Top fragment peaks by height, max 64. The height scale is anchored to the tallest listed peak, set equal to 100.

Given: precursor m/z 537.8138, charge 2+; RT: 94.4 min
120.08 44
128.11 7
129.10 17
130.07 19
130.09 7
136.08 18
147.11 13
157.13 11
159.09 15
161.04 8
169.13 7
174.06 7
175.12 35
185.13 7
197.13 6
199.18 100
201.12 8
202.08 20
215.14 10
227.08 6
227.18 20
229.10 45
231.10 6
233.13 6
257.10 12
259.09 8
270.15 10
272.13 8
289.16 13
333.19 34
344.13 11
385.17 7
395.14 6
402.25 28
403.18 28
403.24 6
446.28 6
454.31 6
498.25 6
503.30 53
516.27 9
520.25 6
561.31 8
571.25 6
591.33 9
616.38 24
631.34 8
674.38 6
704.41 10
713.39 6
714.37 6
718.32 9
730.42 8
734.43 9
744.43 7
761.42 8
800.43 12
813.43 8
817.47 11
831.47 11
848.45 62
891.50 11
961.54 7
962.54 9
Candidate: LISSIDIWK
Probability correct: 0.99
Mods: none | Calculated mass: 1073.6121 Da | Error: +0.9 ppm | Neutral mass: 1073.613 Da | Residues whose order the peaks leave open: none
Explained peaks:
129.10,y1-H2O
130.09,y1-NH3
147.11,y1
159.09,imm. W
199.18,a2
227.18,b2
333.19,y2
446.28,y3
561.31,y4
674.38,y5
761.42,y6
848.45,y7
961.54,y8
962.54,y8 M+1

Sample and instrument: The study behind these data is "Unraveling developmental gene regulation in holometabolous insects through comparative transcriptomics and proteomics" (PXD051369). The analysed material came from Bombyx mori. Sample details: material: whole animal; time: pupa, day 3 post-pupation; stage: pupa. Protease used: trypsin. Mass spectrometer Orbitrap Exploris 480, fragmentation HCD.